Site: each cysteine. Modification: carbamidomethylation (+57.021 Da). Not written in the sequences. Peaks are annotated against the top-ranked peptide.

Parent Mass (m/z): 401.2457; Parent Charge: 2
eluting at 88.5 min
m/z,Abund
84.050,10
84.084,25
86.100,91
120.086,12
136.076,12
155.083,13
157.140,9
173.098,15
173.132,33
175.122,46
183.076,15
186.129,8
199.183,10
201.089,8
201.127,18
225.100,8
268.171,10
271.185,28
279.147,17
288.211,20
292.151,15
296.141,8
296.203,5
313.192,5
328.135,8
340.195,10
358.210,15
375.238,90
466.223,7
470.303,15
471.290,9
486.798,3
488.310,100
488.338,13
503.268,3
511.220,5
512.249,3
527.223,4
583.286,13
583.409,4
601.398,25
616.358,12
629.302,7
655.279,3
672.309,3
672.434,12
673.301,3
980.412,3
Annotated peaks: 175.122 -> y(1)+, 375.238 -> y(3)+, 488.310 -> y(4)+, 601.398 -> y(5)+, 672.434 -> y(6)+, 201.089 -> b(2)+, 358.210 -> y(3)-NH3+, 470.303 -> y(4)-H2O+, 471.290 -> y(4)-NH3+, 183.076 -> b(2)-H2O+
Best match: EAIISIR, probability 50%; or EAIISLR, probability 50%
Observed mass: 800.477 Da

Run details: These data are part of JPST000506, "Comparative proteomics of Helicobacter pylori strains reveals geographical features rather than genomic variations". Recorded for this sample: organism: Helicobacter pylori. Proteolysis was carried out with trypsin.